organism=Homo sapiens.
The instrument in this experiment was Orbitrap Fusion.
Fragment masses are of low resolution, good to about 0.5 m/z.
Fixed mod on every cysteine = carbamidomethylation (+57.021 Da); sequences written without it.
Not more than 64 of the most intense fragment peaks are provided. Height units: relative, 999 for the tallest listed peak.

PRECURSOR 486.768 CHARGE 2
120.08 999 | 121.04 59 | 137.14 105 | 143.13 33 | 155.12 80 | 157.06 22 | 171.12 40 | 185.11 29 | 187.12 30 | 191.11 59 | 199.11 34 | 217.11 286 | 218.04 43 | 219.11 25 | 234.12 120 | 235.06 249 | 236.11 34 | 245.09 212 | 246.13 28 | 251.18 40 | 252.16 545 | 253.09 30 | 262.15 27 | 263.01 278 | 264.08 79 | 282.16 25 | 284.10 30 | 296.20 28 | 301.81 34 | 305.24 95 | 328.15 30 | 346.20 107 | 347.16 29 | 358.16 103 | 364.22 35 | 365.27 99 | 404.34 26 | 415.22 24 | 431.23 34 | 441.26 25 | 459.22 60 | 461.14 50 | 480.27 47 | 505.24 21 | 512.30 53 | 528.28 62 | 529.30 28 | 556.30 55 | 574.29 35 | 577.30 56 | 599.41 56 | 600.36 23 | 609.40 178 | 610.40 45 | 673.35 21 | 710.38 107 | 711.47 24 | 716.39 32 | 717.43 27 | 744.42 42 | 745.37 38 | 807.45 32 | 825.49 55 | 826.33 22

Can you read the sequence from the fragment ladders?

With m/z 486.768 and charge 2+, the precursor has a neutral mass of 971.521 Da.

The y series goes from the C-terminus, and its starting value is water plus a proton (19.018):
y ion 155.12: +136.10 = an unread stretch
y ion 252.16: +97.04 = P
y ion 365.27: +113.11 = L/I
y ion 512.30: +147.03 = F
y ion 609.40: +97.10 = P
y ion 710.38: +100.98 = T
y ion 825.49: +115.11 = D
From: last y ion; to: whole peptide (MH+); difference: 147.04 = F

Beginning at a proton (1.007), read the b ions from the N-terminus:
b2 263.01: +262.00 = maybe D + F, or D + M(+15.99), or M + M, or V + Y; order not shown
b3 364.22: +101.21 = T
b4 461.14: +96.92 = P

These singly charged ions give only part of the sequence: FDTPFLP<gap 136.10>. L = Leu or Ile.

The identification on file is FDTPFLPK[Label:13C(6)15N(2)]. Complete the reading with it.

The gap of 136.10 is K[Label:13C(6)15N(2)], calculated 136.109.
Calculated mass 971.521 Da; observed 971.521 Da.

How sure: 0.99
Explained peaks:
- y1-H2O, 137.14
- y1, 155.12
- y2-H2O, 234.12
- a2, 235.06
- b2-H2O, 245.09
- y2, 252.16
- b2, 263.01
- y5^2, 305.24
- b3-H2O, 346.20
- b3, 364.22
- y3, 365.27
- b4, 461.14
- y4, 512.30
- y5, 609.40
- y5 isotope, 610.40
- y6, 710.38
- y6 isotope, 711.47
- y7-H2O, 807.45
- y7, 825.49
- y7 isotope, 826.33